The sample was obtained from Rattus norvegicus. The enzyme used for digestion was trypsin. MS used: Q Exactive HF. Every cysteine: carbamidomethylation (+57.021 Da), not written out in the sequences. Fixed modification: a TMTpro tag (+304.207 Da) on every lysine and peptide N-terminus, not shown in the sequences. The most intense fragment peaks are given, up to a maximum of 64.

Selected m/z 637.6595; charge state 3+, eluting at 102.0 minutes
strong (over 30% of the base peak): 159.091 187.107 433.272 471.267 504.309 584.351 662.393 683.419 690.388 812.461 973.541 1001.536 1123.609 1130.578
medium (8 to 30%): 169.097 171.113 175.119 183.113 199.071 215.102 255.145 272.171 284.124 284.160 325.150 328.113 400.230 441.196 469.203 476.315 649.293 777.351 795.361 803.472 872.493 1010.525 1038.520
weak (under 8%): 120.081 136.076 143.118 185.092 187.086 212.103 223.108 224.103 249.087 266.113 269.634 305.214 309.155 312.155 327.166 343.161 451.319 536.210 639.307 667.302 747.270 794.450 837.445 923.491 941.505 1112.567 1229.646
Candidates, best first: {"QAWLS[Phospho]EEVLAQPR": "99%"}
Modifications: phosphorylation on S5 | Chemical formula: C76[13C]7H133N20[15N]2O27P | Calculated monoisotopic mass: 1909.9624 Da | Mass error: -3.0 ppm | Bond coverage: 12 of 12 | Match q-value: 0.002 | Protein match: Regulator of G-protein signaling 14 (Rgs14, O08773) | Position in protein: 139-151 | Organism: Rattus norvegicus
Matched peaks: 504.309 is b2 | 690.388 is b3 | 584.351 is y5 | 471.267 is y4 | 683.419 is y6 | 1130.578 is b7-H3PO4 | 159.091 is W immonium | 433.272 is b1 | 1001.536 is b6-H3PO4 | 812.461 is y7 | 662.393 is a3 | 1123.609 is y10-H3PO4 | 272.171 is y2 | 255.145 is y2-NH3 | 803.472 is b4 | 1010.525 is y9-H3PO4 | 400.230 is y3 | 872.493 is b5-H3PO4 | 476.315 is a2 | 175.119 is y1 | 923.491 is y8-H2O | 794.450 is y7-H2O | 1229.646 is b8-H3PO4 | 941.505 is y8 | 305.214 is cleaved tag